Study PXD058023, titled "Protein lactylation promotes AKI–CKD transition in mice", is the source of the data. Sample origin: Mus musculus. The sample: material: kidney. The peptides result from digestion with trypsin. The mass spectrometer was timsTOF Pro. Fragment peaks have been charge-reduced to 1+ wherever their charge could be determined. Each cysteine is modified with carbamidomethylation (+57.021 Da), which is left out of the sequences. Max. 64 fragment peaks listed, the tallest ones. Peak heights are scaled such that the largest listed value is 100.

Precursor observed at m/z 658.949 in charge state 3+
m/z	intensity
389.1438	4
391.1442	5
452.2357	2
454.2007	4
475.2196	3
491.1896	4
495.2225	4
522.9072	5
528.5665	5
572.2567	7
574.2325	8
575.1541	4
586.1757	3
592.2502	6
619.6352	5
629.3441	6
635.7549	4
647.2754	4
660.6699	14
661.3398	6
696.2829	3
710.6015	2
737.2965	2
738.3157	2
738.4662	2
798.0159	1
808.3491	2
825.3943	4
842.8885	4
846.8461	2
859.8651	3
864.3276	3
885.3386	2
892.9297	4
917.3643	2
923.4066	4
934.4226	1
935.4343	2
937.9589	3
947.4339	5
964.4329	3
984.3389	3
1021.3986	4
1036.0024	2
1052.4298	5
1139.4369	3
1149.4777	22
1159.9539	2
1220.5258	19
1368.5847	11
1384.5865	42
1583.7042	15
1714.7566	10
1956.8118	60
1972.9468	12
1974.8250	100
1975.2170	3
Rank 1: EMMK(lac)YASDSHTCVDTK
ID confidence: fair
Not ruled out: n/a
Measured neutral mass: 1973.825 Da
Peak identities: 572.2567: y14³⁺ | 574.2325: b4-H2O | 592.2502: b4 | 737.2965: b5-H2O | 808.3491: b6-H2O | 864.3276: b14²⁺ | 923.4066: y15²⁺ | 947.4339: y8 | 1149.4777: y10 | 1220.5258: y11 | 1583.7042: y13 | 1714.7566: y14 | 1974.8250: p